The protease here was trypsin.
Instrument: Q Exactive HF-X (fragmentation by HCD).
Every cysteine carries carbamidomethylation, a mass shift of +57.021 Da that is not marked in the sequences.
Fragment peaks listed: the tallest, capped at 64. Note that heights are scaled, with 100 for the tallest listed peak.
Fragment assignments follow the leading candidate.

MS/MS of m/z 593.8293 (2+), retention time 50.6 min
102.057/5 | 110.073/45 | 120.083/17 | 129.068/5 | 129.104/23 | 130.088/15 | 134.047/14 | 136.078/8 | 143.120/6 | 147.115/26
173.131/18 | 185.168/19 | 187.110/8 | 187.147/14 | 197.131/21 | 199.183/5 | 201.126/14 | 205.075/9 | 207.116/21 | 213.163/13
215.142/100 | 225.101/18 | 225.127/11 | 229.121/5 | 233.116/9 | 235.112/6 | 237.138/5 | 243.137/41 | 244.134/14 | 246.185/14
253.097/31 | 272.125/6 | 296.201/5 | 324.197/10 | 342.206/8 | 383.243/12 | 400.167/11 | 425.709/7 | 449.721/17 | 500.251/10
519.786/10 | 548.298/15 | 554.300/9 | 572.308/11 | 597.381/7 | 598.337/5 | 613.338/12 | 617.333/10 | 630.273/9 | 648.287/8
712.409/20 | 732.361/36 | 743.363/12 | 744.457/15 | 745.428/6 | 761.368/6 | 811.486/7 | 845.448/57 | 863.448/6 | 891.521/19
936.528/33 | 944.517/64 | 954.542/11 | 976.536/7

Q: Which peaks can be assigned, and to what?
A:
a1	102.057
y1	134.047
a2	215.142
b2-H2O	225.127
y2	233.116
b2	243.137
b3-H2O	324.197
b3	342.206
internal DRLD	500.251
y5	617.333
y6	732.361
y7	845.448
b8-H2O	936.528
y8	944.517
b8	954.542

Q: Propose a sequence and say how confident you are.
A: EIVIDRLDVD (99%)

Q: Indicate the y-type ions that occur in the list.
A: y1, y2, y5, y6, y7 and y8.

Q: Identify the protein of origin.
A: Acyl carrier protein (acpA, A0A1D2KVW7, Brochothrix thermosphacta), residues 11 to 20.

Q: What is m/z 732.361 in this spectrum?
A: m/z 732.361 = y6; the last 6 residues (DRLDVD), charge 1+.